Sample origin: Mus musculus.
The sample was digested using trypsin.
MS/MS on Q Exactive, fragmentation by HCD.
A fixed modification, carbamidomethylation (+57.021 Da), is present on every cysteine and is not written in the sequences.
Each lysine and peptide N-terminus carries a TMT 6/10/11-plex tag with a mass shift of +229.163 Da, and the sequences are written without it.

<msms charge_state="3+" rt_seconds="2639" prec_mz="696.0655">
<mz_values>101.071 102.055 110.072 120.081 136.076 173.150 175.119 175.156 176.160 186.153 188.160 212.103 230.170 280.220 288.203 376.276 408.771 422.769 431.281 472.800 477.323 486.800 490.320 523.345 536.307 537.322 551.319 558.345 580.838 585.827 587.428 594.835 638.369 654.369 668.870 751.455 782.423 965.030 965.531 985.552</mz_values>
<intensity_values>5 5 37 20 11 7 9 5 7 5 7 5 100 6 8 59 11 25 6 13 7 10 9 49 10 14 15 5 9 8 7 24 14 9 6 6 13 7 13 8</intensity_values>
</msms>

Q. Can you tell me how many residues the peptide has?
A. Number of residues: 11.

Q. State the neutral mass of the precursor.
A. Neutral mass: 2085.175 Da; formula: (m/z − 1.00728) × 3.

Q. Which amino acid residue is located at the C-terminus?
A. Lysine, symbol K.

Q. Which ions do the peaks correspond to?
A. 376.276 = y1; 523.345 = y2; 638.369 = y3; 751.455 = y4; 985.552 = y6; 587.428 = b1; 422.769 = b3²⁺; 486.800 = b4²⁺; 551.319 = b5²⁺; 594.835 = b6²⁺; 782.423 = b9²⁺; 585.827 = b6-H2O²⁺; 101.071 = imm. Q; 102.055 = imm. E; 120.081 = imm. F; 230.170 = whole tag

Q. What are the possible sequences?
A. KQEQESFLDFK
ID confidence: 0.99

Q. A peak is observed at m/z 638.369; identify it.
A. m/z 638.369, ion y3, the last 3 residues (DFK), charge 1+.